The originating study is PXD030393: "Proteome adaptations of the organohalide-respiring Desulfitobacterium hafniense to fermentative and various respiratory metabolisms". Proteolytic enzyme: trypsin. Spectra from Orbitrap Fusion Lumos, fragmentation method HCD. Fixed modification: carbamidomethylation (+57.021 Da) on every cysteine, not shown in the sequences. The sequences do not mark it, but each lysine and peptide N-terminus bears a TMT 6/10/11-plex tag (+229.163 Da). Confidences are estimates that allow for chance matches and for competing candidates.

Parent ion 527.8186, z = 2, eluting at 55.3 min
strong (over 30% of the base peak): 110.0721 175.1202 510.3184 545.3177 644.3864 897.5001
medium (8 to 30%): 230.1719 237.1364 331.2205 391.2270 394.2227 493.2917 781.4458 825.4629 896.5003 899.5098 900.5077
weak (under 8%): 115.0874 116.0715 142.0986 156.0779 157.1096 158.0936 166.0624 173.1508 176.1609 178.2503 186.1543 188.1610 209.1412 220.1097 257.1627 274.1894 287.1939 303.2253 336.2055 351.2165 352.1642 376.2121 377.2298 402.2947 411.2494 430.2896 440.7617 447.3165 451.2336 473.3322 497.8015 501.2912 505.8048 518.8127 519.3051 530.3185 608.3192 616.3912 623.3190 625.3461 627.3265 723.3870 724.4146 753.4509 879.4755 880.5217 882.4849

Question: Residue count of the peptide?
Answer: The peptide is 7 residues long.

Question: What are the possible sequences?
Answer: TVDVHVR
Confidence in the match: almost certain, 99%

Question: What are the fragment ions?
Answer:
m/z 175.12: y1
m/z 274.19: y2
m/z 411.25: y3
m/z 510.32: y4
m/z 625.35: y5
m/z 724.41: y6
m/z 331.22: b1
m/z 430.29: b2
m/z 545.32: b3
m/z 644.39: b4
m/z 781.45: b5
m/z 391.23: b5 2+
m/z 880.52: b6
m/z 440.76: b6 2+
m/z 157.11: y1-H2O
m/z 158.09: y1-NH3
m/z 257.16: y2-NH3
m/z 394.22: y3-NH3
m/z 493.29: y4-NH3
m/z 608.32: y5-NH3
m/z 303.23: a1
m/z 402.29: a2
m/z 616.39: a4
m/z 753.45: a5
m/z 518.81: p-H2O 2+
m/z 519.31: p-NH3 2+
m/z 209.14: VH-CO internal
m/z 237.14: VH internal
m/z 336.21: VHV internal
m/z 352.16: DVH internal
m/z 451.23: VDVH internal
m/z 110.07: imm. H
m/z 230.17: intact tag

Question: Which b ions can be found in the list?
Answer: b1, b2, b3, b4, b5 and b6.

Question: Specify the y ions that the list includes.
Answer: y1, y2, y3, y4, y5 and y6.